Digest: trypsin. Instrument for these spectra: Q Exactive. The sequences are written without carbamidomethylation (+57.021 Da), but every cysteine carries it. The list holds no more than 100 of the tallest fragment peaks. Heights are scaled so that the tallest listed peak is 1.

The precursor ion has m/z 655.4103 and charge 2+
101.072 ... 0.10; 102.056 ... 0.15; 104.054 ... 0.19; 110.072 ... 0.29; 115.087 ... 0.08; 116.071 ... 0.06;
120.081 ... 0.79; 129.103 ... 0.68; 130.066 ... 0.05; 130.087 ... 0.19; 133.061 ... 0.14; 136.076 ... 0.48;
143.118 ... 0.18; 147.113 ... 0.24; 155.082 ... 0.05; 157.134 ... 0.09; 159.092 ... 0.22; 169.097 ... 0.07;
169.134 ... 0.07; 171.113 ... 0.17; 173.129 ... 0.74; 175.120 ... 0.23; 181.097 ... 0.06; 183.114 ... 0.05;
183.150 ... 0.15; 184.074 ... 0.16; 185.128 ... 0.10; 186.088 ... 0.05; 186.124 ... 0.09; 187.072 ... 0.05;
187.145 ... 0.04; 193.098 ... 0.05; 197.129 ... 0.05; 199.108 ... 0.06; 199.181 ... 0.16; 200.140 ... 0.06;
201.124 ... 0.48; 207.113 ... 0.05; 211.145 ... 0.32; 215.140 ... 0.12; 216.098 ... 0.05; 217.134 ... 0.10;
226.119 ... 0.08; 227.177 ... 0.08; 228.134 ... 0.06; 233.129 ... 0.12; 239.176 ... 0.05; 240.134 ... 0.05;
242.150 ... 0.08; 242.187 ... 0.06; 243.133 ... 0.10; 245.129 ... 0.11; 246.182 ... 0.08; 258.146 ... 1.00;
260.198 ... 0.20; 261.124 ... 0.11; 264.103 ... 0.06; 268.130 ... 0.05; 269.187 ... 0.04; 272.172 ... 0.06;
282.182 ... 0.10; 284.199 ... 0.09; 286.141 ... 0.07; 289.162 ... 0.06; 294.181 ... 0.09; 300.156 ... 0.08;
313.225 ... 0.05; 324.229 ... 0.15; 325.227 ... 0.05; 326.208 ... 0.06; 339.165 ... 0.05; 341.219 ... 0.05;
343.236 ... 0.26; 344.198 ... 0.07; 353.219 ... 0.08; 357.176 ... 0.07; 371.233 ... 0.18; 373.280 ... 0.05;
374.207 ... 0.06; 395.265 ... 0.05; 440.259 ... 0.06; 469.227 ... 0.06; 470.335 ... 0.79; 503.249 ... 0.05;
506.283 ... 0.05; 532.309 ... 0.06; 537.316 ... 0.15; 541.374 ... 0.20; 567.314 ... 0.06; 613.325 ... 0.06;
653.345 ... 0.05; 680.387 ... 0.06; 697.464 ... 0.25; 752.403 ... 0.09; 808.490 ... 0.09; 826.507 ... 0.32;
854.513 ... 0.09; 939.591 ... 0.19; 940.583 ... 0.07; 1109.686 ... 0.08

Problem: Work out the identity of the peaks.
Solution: 102.06 imm. E, 129.10 y1-H2O, 130.09 y1-NH3, 147.11 y1, 173.13 a2, 183.11 b2-H2O, 201.12 b2, 228.13 int(GVA), 240.13 b3-H2O, 242.19 y2-H2O, 258.15 b3, 260.20 y2, 268.13 int(EGV-H2O), 282.18 int(APL), 284.20 int(LGL), 286.14 int(EGV), 300.16 int(IEG), 324.23 int(PLI), 343.24 a4, 353.22 b4-H2O, 357.18 int(EGVA), 371.23 b4, 373.28 y3, 395.27 int(APLI), 470.34 y4, 541.37 y5, 697.46 y7, 808.49 y8-H2O, 826.51 y8, 939.59 y9

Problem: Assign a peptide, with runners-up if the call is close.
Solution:
1. SLGLIEGVAPLIK (prob. 99%)

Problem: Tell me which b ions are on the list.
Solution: b2, b3 and b4.

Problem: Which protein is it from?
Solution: Adaptin ear-binding coat-associated protein 2 (NCU04345, Q7RX31), residues 156 to 168.

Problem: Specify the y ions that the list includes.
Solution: y1, y2, y3, y4, y5, y7, y8 and y9.

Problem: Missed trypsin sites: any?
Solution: Missed sites: 0.